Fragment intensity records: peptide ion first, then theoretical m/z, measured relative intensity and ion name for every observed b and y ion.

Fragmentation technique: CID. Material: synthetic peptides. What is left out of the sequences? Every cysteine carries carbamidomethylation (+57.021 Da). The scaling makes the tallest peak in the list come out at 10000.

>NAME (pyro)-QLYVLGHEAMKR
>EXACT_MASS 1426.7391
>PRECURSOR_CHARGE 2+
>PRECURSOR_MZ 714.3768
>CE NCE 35
m/z  I(rel)  ion
303.214  300  y2
386.200  600  y6^2
388.187  2300  b3
397.713  200  b7^2
414.711  800  y7^2
434.254  500  y3
462.235  100  b8^2
471.253  2100  y8^2
487.255  2500  b4
505.292  1700  y4
520.787  1200  y9^2
600.339  500  b5
602.319  1100  y10^2
634.334  2400  y5
657.361  400  b6
658.861  200  y11^2
771.393  2500  y6
794.420  800  b7
828.414  10000  y7
923.462  1200  b8
941.499  4600  y8
994.499  700  b9
1040.567  500  y9
1125.540  500  b10
1253.635  1000  b11

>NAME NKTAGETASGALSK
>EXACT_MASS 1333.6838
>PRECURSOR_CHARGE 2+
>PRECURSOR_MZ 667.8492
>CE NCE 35
m/z  I(rel)  ion
234.145  532  y2
243.145  2234  b2
344.193  1277  b3
347.229  425  y3
387.193  106  b8^2
415.230  1064  b4
418.266  213  y4
472.251  319  b5
475.287  958  y5
546.780  213  y12^2
562.320  1277  y6
594.796  106  b13^2
601.294  1170  b6
610.828  1702  y13^2
633.357  1170  y7
702.342  425  b7
734.404  1915  y8
773.379  638  b8
860.411  532  b9
863.447  851  y9
917.432  213  b10
920.468  4680  y10
988.469  745  b11
991.505  6704  y11
1092.553  10000  y12
1101.553  1277  b12
1188.585  745  b13

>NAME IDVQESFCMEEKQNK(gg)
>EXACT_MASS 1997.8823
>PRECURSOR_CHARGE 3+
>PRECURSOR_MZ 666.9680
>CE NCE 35
m/z  I(rel)  ion
229.118  2046  b2
252.132  227  y3^2
261.156  1136  y1
316.180  796  y4^2
328.187  2500  b3
375.199  682  y2
380.701  227  y5^2
445.222  227  y6^2
456.245  1136  b4
503.257  455  y3
510.743  682  y7^2
585.288  2728  b5
590.758  8185  y8^2
631.352  2386  y4
672.320  114  b6
707.808  4659  y10^2
748.823  455  b12^2
760.395  1478  y5
772.329  7730  y11^2
812.853  7503  b13^2
819.388  796  b7
836.359  6021  y12^2
869.874  2386  b14^2
885.893  10000  y13^2
889.437  1023  y6
943.406  5114  y14^2
979.419  682  b8
1020.478  682  y7
1110.459  227  b9
1180.509  341  y8
1239.502  114  b10
1368.545  114  b11
1414.609  227  y10

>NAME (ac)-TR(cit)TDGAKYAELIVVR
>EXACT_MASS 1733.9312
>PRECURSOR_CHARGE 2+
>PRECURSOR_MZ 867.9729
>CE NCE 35
m/z  I(rel)  ion
274.187  300  y2
301.151  200  b2
373.256  1000  y3
402.198  500  b3
481.787  200  y8^2
486.340  1100  y4
517.225  100  b4
545.835  300  y9^2
568.765  500  b10^2
574.247  800  b5
581.353  100  y10^2
599.424  1899  y5
609.864  2400  y11^2
625.307  200  b11^2
645.284  500  b6
667.377  1100  y12^2
717.901  10000  y13^2
728.466  1300  y6
731.383  400  b13^2
773.379  100  b7
780.917  300  b14^2
796.444  500  y14^2
799.504  4900  y7
936.442  500  b8
962.567  7002  y8
1007.479  200  b9
1090.662  5000  y9
1136.522  500  b10
1161.699  900  y10
1218.720  5000  y11
1249.606  400  b11
1333.747  1400  y12
1362.690  300  b12
1434.795  3000  y13
1461.758  100  b13
1560.827  200  b14

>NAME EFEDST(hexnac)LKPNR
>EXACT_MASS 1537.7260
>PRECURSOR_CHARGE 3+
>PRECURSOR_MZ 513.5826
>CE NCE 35
m/z  I(rel)  ion
257.658  200  y4^2
277.118  900  b2
314.200  200  y5^2
386.215  1100  y3
406.161  100  b3
466.264  900  y6^2
521.188  300  b4
567.293  3999  y8^2
631.815  10000  y9^2
705.349  100  y10^2

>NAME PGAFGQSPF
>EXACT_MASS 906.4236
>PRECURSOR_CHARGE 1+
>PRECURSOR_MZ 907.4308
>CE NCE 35
m/z  I(rel)  ion
263.139  521  y2
350.171  833  y3
373.187  1146  b4
430.208  938  b5
478.230  208  y4
535.251  312  y5
558.267  4688  b6
645.299  10000  b7
682.320  1979  y6
742.352  2188  b8
753.357  521  y7
810.378  208  y8

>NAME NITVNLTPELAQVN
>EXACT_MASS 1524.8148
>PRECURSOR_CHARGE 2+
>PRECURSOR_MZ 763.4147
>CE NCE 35
m/z  I(rel)  ion
228.134  400  b2
232.129  300  y2
329.182  500  b3
360.188  600  y3
428.250  700  b4
431.225  700  y4
542.293  600  b5
544.309  800  y5
655.377  7202  b6
673.352  800  y6
756.425  2100  b7
770.404  1200  y7
853.478  200  b8
871.452  10000  y8
982.520  900  b9
984.536  800  y9
1095.604  1100  b10
1098.579  2100  y10
1166.642  900  b11
1197.647  200  y11
1294.700  900  b12
1298.695  100  y12
1393.769  400  b13

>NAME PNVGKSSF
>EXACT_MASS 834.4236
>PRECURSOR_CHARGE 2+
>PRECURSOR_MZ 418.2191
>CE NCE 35
m/z  I(rel)  ion
166.086  2600  y1
212.103  8398  b2
234.626  100  y4^2
253.118  900  y2
292.164  200  b6^2
311.171  4199  b3
312.671  700  y6^2
335.680  1200  b7^2
340.150  1000  y3
368.193  500  b4
369.693  200  y7^2
468.245  600  y4
496.288  1000  b5
525.267  10000  y5
583.320  200  b6
624.335  9199  y6
670.352  1000  b7
738.378  3799  y7

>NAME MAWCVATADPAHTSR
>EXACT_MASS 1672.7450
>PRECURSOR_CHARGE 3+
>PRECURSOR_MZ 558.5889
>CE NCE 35
m/z  I(rel)  ion
175.119  1300  y1
203.085  900  b2
250.632  500  y4^2
286.151  500  y5^2
334.677  1700  y6^2
363.199  600  y3
389.164  800  b3
392.191  600  y7^2
427.709  800  y8^2
478.233  2700  y9^2
500.258  700  y4
513.752  5400  y10^2
549.195  4399  b4
563.286  400  y11^2
643.301  5400  y12^2
648.263  1200  b5
656.284  400  b12^2
668.347  1600  y6
706.808  200  b13^2
719.300  900  b6
736.341  10000  y13^2
750.324  200  b14^2
771.860  5000  y14^2
783.374  700  y7
820.348  200  b7
854.411  200  y8
955.459  200  y9
1006.412  500  b9
1026.496  400  y10

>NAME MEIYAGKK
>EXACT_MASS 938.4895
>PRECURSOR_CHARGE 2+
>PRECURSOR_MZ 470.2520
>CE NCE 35
m/z  I(rel)  ion
147.113  300  y1
261.090  5698  b2
332.229  600  y3
340.211  400  y6^2
374.174  1400  b3
403.266  1500  y4
404.732  600  y7^2
537.238  200  b4
566.330  4700  y5
608.275  300  b5
665.296  300  b6
679.414  10000  y6
793.391  300  b7
808.456  2400  y7

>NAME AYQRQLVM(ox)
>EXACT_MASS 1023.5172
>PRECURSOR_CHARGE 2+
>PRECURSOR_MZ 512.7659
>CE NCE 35
m/z  I(rel)  ion
166.053  3701  y1
235.108  700  b2
265.122  3301  y2
363.166  400  b3
378.206  500  y3
380.709  300  b6^2
395.716  1500  y6^2
430.243  900  b7^2
477.247  500  y7^2
506.264  100  y4
519.267  500  b4
647.326  800  b5
662.365  1700  y5
760.410  5000  b6
790.424  2300  y6
859.478  10000  b7

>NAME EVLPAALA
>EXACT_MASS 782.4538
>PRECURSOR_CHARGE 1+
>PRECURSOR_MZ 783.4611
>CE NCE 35
m/z  I(rel)  ion
439.255  100  b4
442.266  7998  y5
510.292  300  b5
555.350  1801  y6
581.329  5000  b6
694.413  10000  b7

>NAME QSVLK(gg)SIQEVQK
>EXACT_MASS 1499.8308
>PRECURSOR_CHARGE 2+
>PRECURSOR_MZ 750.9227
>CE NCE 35
m/z  I(rel)  ion
275.171  700  y2
315.166  400  b3
374.240  1100  y3
416.232  900  y7^2
428.250  500  b4
499.785  100  b8^2
503.282  2200  y4
537.301  1899  y8^2
593.843  2100  y9^2
613.841  600  b10^2
631.341  2800  y5
643.377  1200  y10^2
670.388  1100  b5
677.870  400  b11^2
686.893  1200  y11^2
744.425  900  y6
831.457  10000  y7
870.504  400  b7
998.563  500  b8
1073.595  2100  y8
1127.605  300  b9
1186.679  2000  y9
1226.674  400  b10
1285.747  300  y10
1354.733  300  b11

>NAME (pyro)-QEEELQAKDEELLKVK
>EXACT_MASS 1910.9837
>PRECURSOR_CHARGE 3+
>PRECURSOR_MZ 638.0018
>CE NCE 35
m/z  I(rel)  ion
241.082  2900  b2
244.184  400  y4^2
246.181  800  y2
300.726  600  y5^2
365.247  300  y6^2
370.124  1600  b3
374.276  1200  y3
429.768  1200  y7^2
470.225  400  b8^2
487.360  3601  y4
499.167  4199  b4
527.738  700  b9^2
551.329  3201  y9^2
586.848  8101  y10^2
592.259  800  b10^2
600.444  4099  y5
612.251  2000  b5
650.877  2100  y11^2
656.781  500  b11^2
707.419  10000  y12^2
713.323  700  b12^2
729.487  1801  y6
740.310  600  b6
769.865  400  b13^2
771.940  5200  y13^2
811.347  1200  b7
833.912  400  b14^2
836.462  2600  y14^2
858.529  1200  y7
883.446  1600  b15^2
900.983  300  y15^2
939.442  100  b8
973.556  1500  y8
1054.469  1700  b9
1101.651  500  y9
1172.688  200  y10
1183.511  500  b10
1312.554  1000  b11
1425.638  100  b12
1538.722  200  b13